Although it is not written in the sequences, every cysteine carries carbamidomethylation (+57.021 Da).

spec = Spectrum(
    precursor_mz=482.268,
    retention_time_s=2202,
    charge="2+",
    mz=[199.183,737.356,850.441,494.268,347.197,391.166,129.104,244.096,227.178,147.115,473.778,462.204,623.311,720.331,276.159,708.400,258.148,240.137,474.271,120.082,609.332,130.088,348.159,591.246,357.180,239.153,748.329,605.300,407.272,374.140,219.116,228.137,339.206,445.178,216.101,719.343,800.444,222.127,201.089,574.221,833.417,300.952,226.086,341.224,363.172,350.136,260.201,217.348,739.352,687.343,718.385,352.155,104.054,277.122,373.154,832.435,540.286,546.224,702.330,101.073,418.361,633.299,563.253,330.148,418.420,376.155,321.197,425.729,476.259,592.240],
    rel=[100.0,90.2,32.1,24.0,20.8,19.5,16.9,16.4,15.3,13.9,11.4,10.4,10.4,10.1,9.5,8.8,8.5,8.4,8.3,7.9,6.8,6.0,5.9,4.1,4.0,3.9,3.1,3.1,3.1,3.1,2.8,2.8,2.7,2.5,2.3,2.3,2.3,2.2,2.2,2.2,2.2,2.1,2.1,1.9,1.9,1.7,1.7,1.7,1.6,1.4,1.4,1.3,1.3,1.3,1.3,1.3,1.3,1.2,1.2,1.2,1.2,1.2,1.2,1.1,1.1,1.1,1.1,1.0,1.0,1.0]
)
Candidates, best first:
* IINEFAEK: high
Modified residues: none | Formula: C44H70N10O14 | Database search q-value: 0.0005
Ion assignments: y1 (147.115), y2 (276.159), y3 (347.197), y4 (494.268), y5 (623.311), y6 (737.356), y7 (850.441), y7^2 (425.729), b2 (227.178), b3 (341.224), y1-H2O (129.104), y1-NH3 (130.088), y2-H2O (258.148), y4-H2O (476.259), y5-H2O (605.300), y6-H2O (719.343), y6-NH3 (720.331), y7-H2O (832.435), y7-NH3 (833.417), a2 (199.183), AE internal (201.089), NE-CO internal (216.101), FA internal (219.116), NE-H2O internal (226.086), IN internal (228.137), NE internal (244.096), EF internal (277.122), EFA-H2O internal (330.148), EFA internal (348.159), INE internal (357.180), NEF-H2O internal (373.154), NEF internal (391.166), NEFA internal (462.204), Imm-F (120.082)

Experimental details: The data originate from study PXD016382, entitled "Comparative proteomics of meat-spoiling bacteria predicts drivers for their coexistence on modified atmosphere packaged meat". Conditions of this sample: material: bacterial cells; medium: meat simulation medium; time: exponential growth phase. Peptides were generated by digestion with trypsin. Which instrument and fragmentation? Q Exactive HF-X and HCD.